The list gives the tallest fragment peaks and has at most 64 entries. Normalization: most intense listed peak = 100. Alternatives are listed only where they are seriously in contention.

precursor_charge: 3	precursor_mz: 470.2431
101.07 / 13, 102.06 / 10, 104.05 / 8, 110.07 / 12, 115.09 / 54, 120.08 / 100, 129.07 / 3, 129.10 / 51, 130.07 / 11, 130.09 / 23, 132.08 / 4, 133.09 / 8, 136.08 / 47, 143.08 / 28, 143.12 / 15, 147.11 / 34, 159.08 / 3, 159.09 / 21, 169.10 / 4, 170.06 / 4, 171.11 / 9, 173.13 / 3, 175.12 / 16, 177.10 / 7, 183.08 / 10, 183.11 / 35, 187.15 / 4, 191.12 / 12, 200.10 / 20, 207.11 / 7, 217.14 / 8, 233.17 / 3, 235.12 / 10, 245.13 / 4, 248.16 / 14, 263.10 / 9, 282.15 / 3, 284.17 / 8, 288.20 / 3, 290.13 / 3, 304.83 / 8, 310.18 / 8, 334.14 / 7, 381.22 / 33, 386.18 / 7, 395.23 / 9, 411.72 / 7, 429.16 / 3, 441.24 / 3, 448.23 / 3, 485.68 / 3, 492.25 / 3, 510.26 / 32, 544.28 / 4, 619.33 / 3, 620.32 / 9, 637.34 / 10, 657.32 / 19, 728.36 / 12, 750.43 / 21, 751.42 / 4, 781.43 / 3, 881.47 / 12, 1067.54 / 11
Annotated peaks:
* 101.07 = Imm-Q
* 104.05 = Imm-M
* 110.07 = Imm-H
* 115.09 = a1
* 129.10 = y1-H2O
* 130.09 = y1-NH3
* 143.08 = b1
* 147.11 = y1
* 159.09 = Imm-W
* 191.12 = y3^2
* 284.17 = y2
* 381.22 = y3
* 386.18 = AQW internal
* 441.24 = y7^2
* 492.25 = y4-NH3
* 620.32 = y5-NH3
* 637.34 = y5
* 750.43 = y6
* 881.47 = y7
* 1067.54 = y8
First choice: (carb)-VAQWMIQQPHK
Confidence: 0.99
Other possibilities: none
PTMs: carbamylation on the N-terminus
Elemental formula: C63H97N19O16S
Bonds covered: 8 of 10
Protein: Adenosine kinase (ADK, P55263)
Position in protein: 89-99
Organism: Homo sapiens
Observed mass: 1407.707 Da
Stretches of unproven order: A2-Q3

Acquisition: Organism(s): Homo sapiens. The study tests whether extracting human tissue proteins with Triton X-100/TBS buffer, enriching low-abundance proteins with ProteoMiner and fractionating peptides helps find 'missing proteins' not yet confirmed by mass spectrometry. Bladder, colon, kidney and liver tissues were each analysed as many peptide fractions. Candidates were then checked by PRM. Experimental condition: material: liver tissue; method: LC-MS/MS, Q Exactive HF. The digest was prepared with trypsin. Which fragmentation method? HCD.